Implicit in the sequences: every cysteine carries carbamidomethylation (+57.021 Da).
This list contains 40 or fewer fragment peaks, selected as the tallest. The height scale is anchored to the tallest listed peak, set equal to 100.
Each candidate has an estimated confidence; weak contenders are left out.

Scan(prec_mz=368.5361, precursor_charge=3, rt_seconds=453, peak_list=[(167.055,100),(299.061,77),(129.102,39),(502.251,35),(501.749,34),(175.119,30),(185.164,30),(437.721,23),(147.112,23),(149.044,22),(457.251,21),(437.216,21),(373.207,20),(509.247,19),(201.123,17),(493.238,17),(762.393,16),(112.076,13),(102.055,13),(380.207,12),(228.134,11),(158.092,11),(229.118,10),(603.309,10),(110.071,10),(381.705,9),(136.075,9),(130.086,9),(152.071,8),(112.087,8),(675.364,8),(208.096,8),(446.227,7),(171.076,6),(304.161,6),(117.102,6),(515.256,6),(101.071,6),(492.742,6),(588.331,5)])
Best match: LVESSSKPEK
Conf.: high
Modified residues: none | Monoisotopic mass: 1102.5870 Da | Share of listed intensity explained: 31% | Bonds covered: 7 of 9 | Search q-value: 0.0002 | Order not fixed by the main ion series: L1-V2, P8-E9
Peak labels:
129.102,y1-18
185.164,a2
437.721,y8-18^2+i
147.112,y1
437.216,y8-18^2
373.207,y3
762.393,y7
102.055,imm E
603.309,b6
381.705,y7^2
130.086,y1-17
675.364,y6
446.227,y8^2
588.331,y5

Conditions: The biological source of the sample is Marchantia polymorpha. Recorded for this sample: run type: fraction series; material: thallus with rhizoids; pooled conditions: Tak-1, Tak-2, Mpfer-1, Mpmri-1; extract: strong cation exchange fractionation; fraction: SCX fraction 7. Protease for the digest: trypsin. Acquisition details: instrument Q Exactive Plus, fragmentation HCD.